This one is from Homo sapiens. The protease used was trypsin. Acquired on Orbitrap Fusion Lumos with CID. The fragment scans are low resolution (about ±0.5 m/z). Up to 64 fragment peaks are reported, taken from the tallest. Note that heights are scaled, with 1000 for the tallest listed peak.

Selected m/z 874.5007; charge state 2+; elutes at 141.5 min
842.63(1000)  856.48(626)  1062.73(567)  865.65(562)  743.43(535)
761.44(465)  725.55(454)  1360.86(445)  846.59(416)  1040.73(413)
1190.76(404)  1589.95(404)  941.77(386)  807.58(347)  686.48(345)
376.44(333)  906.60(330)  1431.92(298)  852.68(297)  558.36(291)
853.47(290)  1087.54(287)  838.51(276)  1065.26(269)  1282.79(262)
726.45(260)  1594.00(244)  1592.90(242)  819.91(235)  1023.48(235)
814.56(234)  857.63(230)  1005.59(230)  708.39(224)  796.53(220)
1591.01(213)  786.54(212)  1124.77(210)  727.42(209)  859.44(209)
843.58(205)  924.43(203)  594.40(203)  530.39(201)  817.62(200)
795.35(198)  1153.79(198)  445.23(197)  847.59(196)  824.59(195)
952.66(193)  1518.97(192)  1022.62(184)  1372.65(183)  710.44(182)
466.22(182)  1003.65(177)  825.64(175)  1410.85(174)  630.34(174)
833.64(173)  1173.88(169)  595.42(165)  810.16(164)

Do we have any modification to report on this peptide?
Yes, record a TMT 6/10/11-plex tag on the N-terminus.

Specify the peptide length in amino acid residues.
Number of residues: 14.

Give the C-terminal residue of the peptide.
Residue: arginine (R).

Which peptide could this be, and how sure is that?
* [TMT6plex]-SAGLQGVVVLEQYR, 99%

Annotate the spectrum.
466.22 y3 | 595.42 y4 | 708.39 y5 | 807.58 y6 | 906.60 y7 | 1005.59 y8 | 1062.73 y9 | 1190.76 y10 | 1360.86 y12 | 1431.92 y13 | 445.23 b3 | 558.36 b4 | 686.48 b5 | 743.43 b6 | 842.63 b7 | 941.77 b8 | 1040.73 b9 | 1153.79 b10 | 1282.79 b11 | 1410.85 b12 | 725.55 b6-H2O | 824.59 b7-H2O | 1022.62 b9-H2O | 530.39 a4 | 814.56 a7 | 865.65 parent-H2O²⁺ | 843.58 b7 iso1

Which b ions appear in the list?
b3, b4, b5, b6, b7, b8, b9, b10, b11 and b12.